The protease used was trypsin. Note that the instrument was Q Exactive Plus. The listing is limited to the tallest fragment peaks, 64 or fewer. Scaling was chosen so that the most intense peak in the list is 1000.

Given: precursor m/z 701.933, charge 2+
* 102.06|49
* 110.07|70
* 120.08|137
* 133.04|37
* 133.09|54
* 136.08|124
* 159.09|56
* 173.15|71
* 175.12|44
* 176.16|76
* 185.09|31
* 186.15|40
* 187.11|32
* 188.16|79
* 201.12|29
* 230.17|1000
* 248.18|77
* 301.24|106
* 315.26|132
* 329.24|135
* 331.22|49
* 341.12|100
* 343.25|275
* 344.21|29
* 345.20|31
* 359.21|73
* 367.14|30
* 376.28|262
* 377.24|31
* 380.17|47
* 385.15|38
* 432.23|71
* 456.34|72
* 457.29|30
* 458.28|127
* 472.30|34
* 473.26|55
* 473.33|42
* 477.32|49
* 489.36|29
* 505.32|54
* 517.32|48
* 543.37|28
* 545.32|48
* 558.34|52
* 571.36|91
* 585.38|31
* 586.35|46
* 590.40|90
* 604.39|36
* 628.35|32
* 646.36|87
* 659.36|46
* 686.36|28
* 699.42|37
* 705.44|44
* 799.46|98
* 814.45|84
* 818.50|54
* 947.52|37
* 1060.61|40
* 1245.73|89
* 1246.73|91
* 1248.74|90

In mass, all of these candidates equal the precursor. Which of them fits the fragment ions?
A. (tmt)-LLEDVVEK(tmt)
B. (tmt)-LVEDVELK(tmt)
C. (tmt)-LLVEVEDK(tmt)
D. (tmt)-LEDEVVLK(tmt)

Best fit: A

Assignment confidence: very strong, 99%
Annotation: 230.17 cleaved tag, 343.25 b1, 376.28 y1, 315.26 a1, 799.46 b5, 456.34 b2, 505.32 y2, 102.06 Imm-E, 1060.61 y7, 947.52 y6, 604.39 y3, 585.38 b3